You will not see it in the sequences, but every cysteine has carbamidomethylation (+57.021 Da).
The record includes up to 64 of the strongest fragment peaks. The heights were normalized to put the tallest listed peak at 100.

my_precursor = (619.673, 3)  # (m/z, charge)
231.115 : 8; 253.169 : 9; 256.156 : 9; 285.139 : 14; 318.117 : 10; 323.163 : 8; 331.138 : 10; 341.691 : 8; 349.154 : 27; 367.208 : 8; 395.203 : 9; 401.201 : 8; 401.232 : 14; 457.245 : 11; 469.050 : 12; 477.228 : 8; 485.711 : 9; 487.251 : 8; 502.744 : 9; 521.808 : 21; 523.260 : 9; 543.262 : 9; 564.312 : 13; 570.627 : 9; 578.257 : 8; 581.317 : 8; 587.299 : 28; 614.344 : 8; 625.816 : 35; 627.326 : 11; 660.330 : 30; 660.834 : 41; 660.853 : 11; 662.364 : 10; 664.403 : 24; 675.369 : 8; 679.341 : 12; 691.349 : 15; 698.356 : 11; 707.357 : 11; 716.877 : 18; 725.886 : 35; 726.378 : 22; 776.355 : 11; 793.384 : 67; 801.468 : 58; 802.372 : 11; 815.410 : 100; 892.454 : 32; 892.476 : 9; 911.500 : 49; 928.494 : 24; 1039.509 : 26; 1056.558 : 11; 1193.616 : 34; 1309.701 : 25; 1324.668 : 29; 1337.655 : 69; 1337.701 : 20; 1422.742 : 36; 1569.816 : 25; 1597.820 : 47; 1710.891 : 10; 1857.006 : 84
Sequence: [Formyl]-LKGEMLDLQHGSLFLK
Probability: 75%
Next best: anything else (25%)
Neutral mass: 1855.997 Da
Ions assigned: 285.139: b5-H2O²⁺, 341.691: b6-H2O²⁺, 401.232: y7²⁺, 521.808: y9²⁺, 587.299: b5, 625.816: b11²⁺, 660.330: b12-H2O²⁺, 660.834: b12-H2O²⁺ 13C, 664.403: y6, 716.877: b13-H2O²⁺, 725.886: b13²⁺, 801.468: y7, 815.410: b7, 911.500: y8-H2O, 928.494: b8, 1039.509: b9-NH3, 1056.558: b9, 1193.616: b10, 1337.655: b12, 1569.816: y14-H2O, 1597.820: b14, 1710.891: b15, 1857.006: precursor

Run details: Experimental condition: extract: PBS wash with protease inhibitors. The protease used was trypsin. The instrument used was timsTOF Pro.